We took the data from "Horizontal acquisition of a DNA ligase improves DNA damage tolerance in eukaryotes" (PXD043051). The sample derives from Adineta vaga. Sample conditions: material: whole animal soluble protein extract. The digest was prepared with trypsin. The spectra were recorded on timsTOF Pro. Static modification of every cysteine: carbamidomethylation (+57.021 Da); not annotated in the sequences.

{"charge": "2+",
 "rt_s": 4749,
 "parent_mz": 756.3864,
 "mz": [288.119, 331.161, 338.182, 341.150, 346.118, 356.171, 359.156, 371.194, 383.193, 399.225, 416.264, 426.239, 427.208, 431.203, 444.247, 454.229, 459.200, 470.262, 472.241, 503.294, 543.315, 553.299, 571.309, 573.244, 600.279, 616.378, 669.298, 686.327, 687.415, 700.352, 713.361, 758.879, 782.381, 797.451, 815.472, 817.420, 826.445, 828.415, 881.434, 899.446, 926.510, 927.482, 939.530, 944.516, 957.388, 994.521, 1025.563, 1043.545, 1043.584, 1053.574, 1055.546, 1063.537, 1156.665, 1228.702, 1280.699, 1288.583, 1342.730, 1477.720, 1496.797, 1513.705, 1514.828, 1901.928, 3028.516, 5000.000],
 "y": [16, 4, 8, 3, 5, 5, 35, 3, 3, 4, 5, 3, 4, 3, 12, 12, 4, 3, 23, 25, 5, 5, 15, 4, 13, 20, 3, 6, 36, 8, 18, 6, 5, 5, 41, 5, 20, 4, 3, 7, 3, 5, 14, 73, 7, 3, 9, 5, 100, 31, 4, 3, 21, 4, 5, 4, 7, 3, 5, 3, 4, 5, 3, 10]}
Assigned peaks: {"338.182": "y2", "346.118": "b3", "459.200": "b4", "573.244": "b5", "600.279": "y4", "669.298": "b6-NH3", "686.327": "b6", "713.361": "y5", "782.381": "b7-NH3", "826.445": "y6", "939.530": "y7", "1053.574": "y8", "1280.699": "y10"}
Call: ACNINILLFDYR (high)
Mods: only the fixed ones | Monoisotopic mass: 1510.7602 Da | Explained intensity: 18% | Backbone bonds with an ion: 8 of 11 | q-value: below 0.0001